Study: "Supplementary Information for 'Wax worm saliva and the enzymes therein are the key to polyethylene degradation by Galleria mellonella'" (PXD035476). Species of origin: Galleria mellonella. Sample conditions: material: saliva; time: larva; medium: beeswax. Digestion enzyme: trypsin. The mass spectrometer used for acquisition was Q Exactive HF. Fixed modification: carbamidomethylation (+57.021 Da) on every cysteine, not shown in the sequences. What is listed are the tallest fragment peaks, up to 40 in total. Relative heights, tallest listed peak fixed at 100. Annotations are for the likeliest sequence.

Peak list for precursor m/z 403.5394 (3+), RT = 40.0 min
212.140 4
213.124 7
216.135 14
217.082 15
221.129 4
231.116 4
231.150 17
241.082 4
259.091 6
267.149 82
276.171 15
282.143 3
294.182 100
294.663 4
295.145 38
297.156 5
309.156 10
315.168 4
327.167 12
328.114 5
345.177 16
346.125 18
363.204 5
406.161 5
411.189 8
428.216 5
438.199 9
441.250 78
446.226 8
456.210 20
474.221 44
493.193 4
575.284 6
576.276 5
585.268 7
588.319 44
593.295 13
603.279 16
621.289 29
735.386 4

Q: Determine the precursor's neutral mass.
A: First m/z − 1.00728, then × 3: 1207.596 Da.

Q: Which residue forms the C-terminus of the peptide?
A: Lysine, i.e. K.

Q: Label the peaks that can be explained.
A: 294.182: y2 | 441.250: y3 | 221.129: y3^2+ | 588.319: y4 | 294.663: y4^2+ | 735.386: y5 | 216.135: b2 | 345.177: b3 | 474.221: b4 | 621.289: b5 | 276.171: y2-H2O | 327.167: b3-H2O | 456.210: b4-H2O | 603.279: b5-H2O | 446.226: a4 | 593.295: a5 | 217.082: int(SE) | 241.082: int(EE-H2O) | 259.091: int(EE) | 267.149: int(FF-CO) | 295.145: int(FF) | 328.114: int(SEE-H2O) | 346.125: int(SEE) | 406.161: int(EEF) | 493.193: int(SEEF)

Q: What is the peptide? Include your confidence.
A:
1. KSEEFFFFK | 98%

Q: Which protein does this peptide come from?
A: Arylphorin (LOC113516268, Q24995), residues 572 to 580.